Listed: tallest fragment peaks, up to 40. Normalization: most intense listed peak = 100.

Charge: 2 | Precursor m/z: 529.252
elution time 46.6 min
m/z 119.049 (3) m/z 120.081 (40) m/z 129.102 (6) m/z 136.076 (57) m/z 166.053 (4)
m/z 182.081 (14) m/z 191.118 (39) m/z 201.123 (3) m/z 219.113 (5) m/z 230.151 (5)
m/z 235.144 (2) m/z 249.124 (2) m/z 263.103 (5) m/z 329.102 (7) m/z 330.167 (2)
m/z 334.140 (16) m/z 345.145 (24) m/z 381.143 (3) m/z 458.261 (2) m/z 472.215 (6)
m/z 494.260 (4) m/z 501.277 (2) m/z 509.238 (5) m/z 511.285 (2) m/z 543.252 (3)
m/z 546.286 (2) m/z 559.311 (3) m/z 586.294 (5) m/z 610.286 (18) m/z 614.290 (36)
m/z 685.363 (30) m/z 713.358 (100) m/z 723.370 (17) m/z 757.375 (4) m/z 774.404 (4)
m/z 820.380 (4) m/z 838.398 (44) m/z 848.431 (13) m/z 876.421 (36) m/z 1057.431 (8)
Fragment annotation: y1 +Y at 182.081; y2 +Y at 345.145; y5 +AAV at 586.294; b4 at 472.215; b5 +A at 543.252; b6 +A at 614.290; b7 +V at 713.358; b8 +Y at 876.421; a7 at 685.363; a8 at 848.431; Y immonium at 136.076
Interpretation: READAAVYY [0.99]
Elemental formula: C47H68N12O16; Monoisotopic mass: 1056.4876 Da; Matched intensity: 56%; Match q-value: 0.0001; Observed mass: 1056.489 Da

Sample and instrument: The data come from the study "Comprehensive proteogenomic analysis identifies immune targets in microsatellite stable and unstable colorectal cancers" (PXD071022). Sampled organism(s): Homo sapiens. The sample: material: primary tumor tissue (sigmoid colon); clinical group: colon adenocarcinoma; extract: HLA class I peptides (W6/32 immunoprecipitation). Prep note: protease digestion skipped. Acquisition instrument: Orbitrap Ascend.